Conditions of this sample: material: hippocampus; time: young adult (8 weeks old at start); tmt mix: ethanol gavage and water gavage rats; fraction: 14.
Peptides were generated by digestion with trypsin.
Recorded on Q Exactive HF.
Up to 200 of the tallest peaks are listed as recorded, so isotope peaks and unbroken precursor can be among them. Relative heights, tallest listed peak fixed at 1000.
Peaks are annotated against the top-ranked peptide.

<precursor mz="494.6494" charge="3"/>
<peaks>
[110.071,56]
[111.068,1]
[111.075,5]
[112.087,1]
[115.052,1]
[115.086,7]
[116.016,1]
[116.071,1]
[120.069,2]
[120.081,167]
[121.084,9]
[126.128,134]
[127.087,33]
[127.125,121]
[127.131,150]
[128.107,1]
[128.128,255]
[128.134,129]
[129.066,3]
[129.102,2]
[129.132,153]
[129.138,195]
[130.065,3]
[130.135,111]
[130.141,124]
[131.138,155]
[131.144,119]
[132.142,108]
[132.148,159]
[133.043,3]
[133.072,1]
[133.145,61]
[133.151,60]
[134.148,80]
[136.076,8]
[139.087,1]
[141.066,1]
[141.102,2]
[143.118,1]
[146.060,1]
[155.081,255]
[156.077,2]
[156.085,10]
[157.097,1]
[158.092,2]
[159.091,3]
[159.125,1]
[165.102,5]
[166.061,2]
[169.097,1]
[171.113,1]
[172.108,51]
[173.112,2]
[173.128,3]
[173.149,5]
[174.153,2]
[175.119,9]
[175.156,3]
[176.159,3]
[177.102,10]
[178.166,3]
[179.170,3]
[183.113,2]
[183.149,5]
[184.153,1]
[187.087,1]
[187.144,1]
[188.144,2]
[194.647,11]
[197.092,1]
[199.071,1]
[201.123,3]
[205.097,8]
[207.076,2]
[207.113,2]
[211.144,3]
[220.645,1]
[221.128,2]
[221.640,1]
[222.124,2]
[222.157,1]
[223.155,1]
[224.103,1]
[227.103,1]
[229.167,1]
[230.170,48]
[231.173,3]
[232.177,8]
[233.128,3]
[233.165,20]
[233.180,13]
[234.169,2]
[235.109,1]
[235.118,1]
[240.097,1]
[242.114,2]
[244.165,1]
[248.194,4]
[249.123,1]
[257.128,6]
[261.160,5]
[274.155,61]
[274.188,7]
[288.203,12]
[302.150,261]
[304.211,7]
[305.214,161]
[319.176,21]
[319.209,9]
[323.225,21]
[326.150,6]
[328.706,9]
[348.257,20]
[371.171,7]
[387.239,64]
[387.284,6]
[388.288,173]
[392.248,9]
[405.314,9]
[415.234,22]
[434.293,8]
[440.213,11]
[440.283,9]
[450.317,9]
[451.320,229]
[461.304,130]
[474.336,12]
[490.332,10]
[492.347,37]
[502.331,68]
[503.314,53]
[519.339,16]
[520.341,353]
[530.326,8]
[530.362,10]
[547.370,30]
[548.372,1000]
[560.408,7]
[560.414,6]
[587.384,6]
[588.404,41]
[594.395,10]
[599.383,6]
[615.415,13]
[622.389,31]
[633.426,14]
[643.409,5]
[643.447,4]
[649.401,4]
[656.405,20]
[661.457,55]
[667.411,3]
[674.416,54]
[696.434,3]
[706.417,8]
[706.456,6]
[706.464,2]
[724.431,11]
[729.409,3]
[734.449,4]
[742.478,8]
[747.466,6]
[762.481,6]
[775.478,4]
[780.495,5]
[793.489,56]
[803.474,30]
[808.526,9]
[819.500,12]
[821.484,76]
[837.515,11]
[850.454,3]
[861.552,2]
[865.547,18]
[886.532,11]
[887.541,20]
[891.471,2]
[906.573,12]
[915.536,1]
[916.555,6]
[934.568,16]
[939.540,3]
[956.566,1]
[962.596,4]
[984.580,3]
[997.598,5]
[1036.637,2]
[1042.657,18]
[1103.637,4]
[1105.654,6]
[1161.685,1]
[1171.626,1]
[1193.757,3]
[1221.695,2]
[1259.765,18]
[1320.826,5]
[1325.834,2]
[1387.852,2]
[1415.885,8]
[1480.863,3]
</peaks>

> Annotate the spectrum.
[(120.081, "Imm-F"), (121.084, "Imm-F iso1"), (126.128, "reporter ion"), (127.087, "int(PG-CO)"), (127.125, "reporter ion"), (127.131, "reporter ion"), (128.128, "reporter ion"), (128.134, "reporter ion"), (129.132, "reporter ion"), (129.138, "reporter ion"), (130.135, "reporter ion"), (130.141, "reporter ion"), (131.138, "reporter ion"), (131.144, "reporter ion"), (132.142, "reporter ion"), (132.148, "reporter ion"), (133.145, "reporter ion"), (133.151, "reporter ion"), (134.148, "reporter ion"), (155.081, "int(PG)"), (156.085, "int(PG) iso1"), (177.102, "int(GF-CO)"), (183.149, "int(LP-CO)"), (184.153, "int(LP-CO) iso1"), (205.097, "int(GF)"), (211.144, "int(LP)"), (233.165, "int(FL-CO)"), (234.169, "int(FL-CO) iso1"), (261.160, "int(FL)"), (302.150, "int(PGF)"), (305.214, "cleaved tag"), (328.706, "b4-H2O^2"), (415.234, "int(PGFL)"), (434.293, "y1-NH3"), (451.320, "y1"), (492.347, "a2"), (502.331, "b2-H2O"), (503.314, "b2-NH3"), (520.341, "b2"), (530.362, "y2-H2O"), (548.372, "y2"), (587.384, "int(K(tmtpro)PG)"), (599.383, "b3-H2O"), (643.447, "y3-H2O"), (656.405, "b4-H2O"), (661.457, "y3"), (674.416, "b4"), (734.449, "int(K(tmtpro)PGF)"), (793.489, "a5"), (803.474, "b5-H2O"), (808.526, "y4"), (821.484, "b5"), (865.547, "y5"), (906.573, "a6"), (916.555, "b6-H2O"), (934.568, "b6"), (962.596, "y6")]

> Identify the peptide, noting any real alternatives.
SK(tmtpro)PGFLPK(tmtpro) (confidence 99%)

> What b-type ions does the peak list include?
b2, b4, b5 and b6.

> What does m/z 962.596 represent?
m/z 962.596 is identified as y6, representing the last 6 residues (PGFLPK), charge 1+.

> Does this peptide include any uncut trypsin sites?
No, none.